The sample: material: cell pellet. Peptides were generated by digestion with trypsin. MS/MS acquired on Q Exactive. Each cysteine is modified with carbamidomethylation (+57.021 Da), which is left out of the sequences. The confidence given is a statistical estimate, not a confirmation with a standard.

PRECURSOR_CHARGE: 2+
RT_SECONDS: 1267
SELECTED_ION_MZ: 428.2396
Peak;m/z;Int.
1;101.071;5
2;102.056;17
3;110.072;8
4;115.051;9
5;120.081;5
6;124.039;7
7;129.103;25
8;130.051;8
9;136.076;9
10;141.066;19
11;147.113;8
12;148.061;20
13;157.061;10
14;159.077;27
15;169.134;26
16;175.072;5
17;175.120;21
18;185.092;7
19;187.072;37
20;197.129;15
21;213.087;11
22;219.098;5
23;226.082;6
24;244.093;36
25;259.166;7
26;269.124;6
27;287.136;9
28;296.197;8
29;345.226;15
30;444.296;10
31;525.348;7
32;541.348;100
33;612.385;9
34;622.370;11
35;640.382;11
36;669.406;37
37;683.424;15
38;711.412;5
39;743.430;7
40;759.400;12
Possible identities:
* GEGAPVVAR (confident, 99%)
Modified residues: none
Formula: C36H62N12O12
Calculated mass: 854.4610 Da
Intensity explained: 59%
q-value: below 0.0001
Source protein: SH3b domain-containing protein (HMPREF9195_01378, A0AA87NLI9)
Protein positions: 141-149
Observed mass: 854.465 Da
Stretches of unproven order: G1-E2, V7-A8
Fragment ions:
y1+ 175.120
y3+ 345.226
y4+ 444.296
y5+ 541.348
y6+ 612.385
y7+ 669.406
b2+ 187.072
b3+ 244.093
b3-H2O+ 226.082
a2+ 159.077
internal PV-CO 169.134
internal PV 197.129
internal PVV 296.197
immonium E 102.056